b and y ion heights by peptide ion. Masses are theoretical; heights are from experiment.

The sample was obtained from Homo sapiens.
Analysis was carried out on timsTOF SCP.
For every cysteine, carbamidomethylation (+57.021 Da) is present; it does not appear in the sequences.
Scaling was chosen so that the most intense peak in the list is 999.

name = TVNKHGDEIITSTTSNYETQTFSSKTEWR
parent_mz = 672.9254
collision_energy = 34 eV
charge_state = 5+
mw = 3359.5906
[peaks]
(994.4952, 999) [b9];(685.8386, 900) [y11 2+];(604.8171, 752) [b11 2+];(361.1983, 718) [y2];(881.4112, 708) [b8];(490.2408, 669) [y3]
(497.7513, 641) [b9 2+];(806.4155, 637) [y6];(648.3331, 547) [b12 2+];(591.2885, 498) [y4];(750.3599, 478) [y12 2+];(554.2933, 353) [b10 2+]
(520.7616, 348) [y8 2+];(1141.5636, 348) [y9];(893.4476, 325) [y7];(831.8915, 309) [y13 2+];(376.6879, 307) [b7 2+];(571.2855, 293) [y9 2+]
(752.3686, 286) [b7];(635.3148, 277) [y10 2+];(698.8570, 261) [b13 2+];(315.1663, 254) [b3];(932.4290, 240) [y15 2+];(792.8969, 233) [b15 2+]
(749.3808, 226) [b14 2+];(719.3835, 221) [y5];(1107.5793, 221) [b10];(888.9130, 210) [y14 2+];(441.2092, 208) [b8 2+];(637.3416, 205) [b6]
(1040.5160, 205) [y8];(403.7114, 180) [y6 2+];(290.6637, 168) [b5 2+];(580.3202, 155) [b5];(982.9529, 134) [y16 2+];(1269.6222, 131) [y10]
(447.2274, 115) [y7 2+];(931.4500, 115) [b17 2+];(849.9183, 85) [b16 2+];(1208.6270, 78) [b11];(1033.4767, 51) [y17 2+];(1370.6699, 51) [y11]
(1500.7070, 51) [b27 2+];(1295.6591, 25) [b12]
//

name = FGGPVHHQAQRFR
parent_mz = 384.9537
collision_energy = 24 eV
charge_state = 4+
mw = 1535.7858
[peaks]
(339.1957, 999) [y5 2+];(589.8181, 708) [y9 2+];(540.2839, 599) [y8 2+];(471.7545, 358) [y7 2+];(805.4427, 350) [y6];(638.3445, 341) [y10 2+]
(322.1874, 183) [y2]
//

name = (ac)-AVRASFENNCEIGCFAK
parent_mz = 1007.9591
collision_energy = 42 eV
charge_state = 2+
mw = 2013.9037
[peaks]
(1212.5135, 999) [y10];(369.2245, 965) [b3];(1575.6566, 931) [y13];(527.2936, 880) [b5];(674.3621, 779) [b6];(695.3545, 779) [y6]
(1490.6693, 745) [b13];(525.2490, 660) [y4];(582.2704, 593) [y5];(803.4046, 390) [b7];(1031.4905, 372) [b9]
//